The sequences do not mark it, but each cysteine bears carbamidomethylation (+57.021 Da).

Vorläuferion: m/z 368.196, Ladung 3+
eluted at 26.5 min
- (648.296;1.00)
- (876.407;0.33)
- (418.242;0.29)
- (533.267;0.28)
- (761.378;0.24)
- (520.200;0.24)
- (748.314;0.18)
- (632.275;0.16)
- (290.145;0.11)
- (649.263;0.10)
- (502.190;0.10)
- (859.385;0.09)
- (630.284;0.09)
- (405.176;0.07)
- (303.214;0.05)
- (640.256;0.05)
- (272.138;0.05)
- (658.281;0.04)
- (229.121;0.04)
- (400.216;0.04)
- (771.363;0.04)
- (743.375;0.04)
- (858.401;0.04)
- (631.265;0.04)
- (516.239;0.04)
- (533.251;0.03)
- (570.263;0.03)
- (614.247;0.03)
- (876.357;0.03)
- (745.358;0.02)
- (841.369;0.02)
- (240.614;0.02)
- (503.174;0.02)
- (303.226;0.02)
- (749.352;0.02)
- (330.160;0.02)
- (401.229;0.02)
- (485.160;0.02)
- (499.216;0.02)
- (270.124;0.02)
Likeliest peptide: LLDIDDDRK
Probability: 99%
Mods: none
Calculated monoisotopic mass: 1101.5666 Da
Share of listed intensity explained: 64%
Backbone bonds with an ion: 6 of 8
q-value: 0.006
Precursor neutral mass: 1101.566 Da
Order not shown by the fragments: R8-K9
Peak identities: {"648.296": "y5", "876.407": "y7", "418.242": "y3", "533.267": "y4", "761.378": "y6", "502.190": "int DDDR", "859.385": "y7-NH3", "630.284": "y5-H2O", "303.214": "y2", "743.375": "y6-H2O", "858.401": "y7-H2O", "631.265": "y5-NH3", "516.239": "y4-NH3"}

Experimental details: Species: Adineta vaga. Recorded for this sample: material: whole animal soluble protein extract. The proteins had been digested by trypsin. Instrument for these spectra: timsTOF Pro.